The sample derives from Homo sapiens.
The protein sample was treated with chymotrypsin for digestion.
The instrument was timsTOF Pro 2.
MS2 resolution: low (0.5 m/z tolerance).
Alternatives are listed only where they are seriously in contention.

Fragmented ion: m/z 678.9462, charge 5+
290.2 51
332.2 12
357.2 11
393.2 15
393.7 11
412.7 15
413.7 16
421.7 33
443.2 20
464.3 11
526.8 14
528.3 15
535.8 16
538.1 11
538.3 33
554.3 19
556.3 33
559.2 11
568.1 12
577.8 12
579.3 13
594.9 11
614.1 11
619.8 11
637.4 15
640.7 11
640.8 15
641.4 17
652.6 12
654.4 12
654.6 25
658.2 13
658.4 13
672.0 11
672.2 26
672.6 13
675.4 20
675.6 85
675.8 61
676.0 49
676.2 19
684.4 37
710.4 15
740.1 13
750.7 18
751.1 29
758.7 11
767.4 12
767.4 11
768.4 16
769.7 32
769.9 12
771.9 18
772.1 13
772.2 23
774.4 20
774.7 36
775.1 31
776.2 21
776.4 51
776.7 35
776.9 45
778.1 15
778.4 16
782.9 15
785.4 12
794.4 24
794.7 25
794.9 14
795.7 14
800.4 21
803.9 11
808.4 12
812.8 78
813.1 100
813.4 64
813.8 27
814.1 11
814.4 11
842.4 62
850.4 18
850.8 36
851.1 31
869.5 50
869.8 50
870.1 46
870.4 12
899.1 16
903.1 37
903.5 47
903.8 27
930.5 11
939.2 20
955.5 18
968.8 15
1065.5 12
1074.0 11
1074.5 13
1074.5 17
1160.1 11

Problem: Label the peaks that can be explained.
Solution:
290.2,y3 +PSS
774.4,y8
903.5,y9 +E
774.7,y22+++
813.1,y23+++ +D
850.8,y24+++ +L
869.8,y25+++ +G
903.1,y26+++ +T
443.2,b4
556.3,b5 +I
684.4,b6 +Q
785.4,b7 +T
393.2,b7++
842.4,b8 +G
421.7,b8++
955.5,b9 +L
535.8,b10++ +D
538.3,b5-H2O
767.4,b7-H2O
768.4,b7-NH3
528.3,a5
675.6,p-H2O^5

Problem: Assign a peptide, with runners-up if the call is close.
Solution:
  C[Carbamidomethyl]GPKIQTGLDATHAERAIPVSREEKPTSAPSS, probability 0.99

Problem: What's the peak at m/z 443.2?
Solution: The ion observed at m/z 443.2 is b4. It represents the first 4 residues (CGPK), charge 1+.

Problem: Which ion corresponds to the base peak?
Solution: The ion y23+++ accounts for m/z 813.1: the last 23 residues (DATHAERAIPVSREEKPTSAPSS), charge 3+.

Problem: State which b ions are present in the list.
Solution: b4, b5, b6, b7, b8, b9 and b10.

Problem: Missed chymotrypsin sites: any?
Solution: 1 left uncut: after L9.